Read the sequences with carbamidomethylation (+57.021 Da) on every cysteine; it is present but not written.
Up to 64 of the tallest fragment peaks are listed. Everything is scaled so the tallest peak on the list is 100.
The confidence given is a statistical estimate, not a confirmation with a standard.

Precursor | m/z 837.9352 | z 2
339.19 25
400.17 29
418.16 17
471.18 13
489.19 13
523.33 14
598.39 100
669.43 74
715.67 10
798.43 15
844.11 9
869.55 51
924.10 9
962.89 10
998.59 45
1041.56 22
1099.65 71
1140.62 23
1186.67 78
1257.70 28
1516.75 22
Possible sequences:
1. SASGDASTESIAPLQLK, probability 0.90
Theoretical neutral mass: 1673.8472 Da | Precursor mass error: +5.2 ppm | Backbone bonds with an ion: 7 of 16 | Neutral mass: 1673.856 Da | Termini: one end was not made by the enzyme | Order taken from the database: S1-D5, S10-I11, P13-K17
Annotation:
339.19 25 n/a
400.17 29 n/a
418.16 17 b(5)
471.18 13 b(6)-H2O
489.19 13 b(6)
523.33 14 n/a
598.39 100 y(5)
669.43 74 y(6)
715.67 10 n/a
798.43 15 n/a
844.11 9 n/a
869.55 51 y(8)
924.10 9 n/a
962.89 10 n/a
998.59 45 y(9)
1041.56 22 n/a
1099.65 71 y(10)
1140.62 23 n/a
1186.67 78 y(11)
1257.70 28 y(12)
1516.75 22 n/a

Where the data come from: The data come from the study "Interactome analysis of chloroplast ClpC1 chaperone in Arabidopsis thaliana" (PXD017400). Material from Arabidopsis thaliana was analysed. Recorded for this sample: material: rosette leaf, StrepTactin affinity eluate. Proteolysis: trypsin. MS/MS acquired on Q Exactive.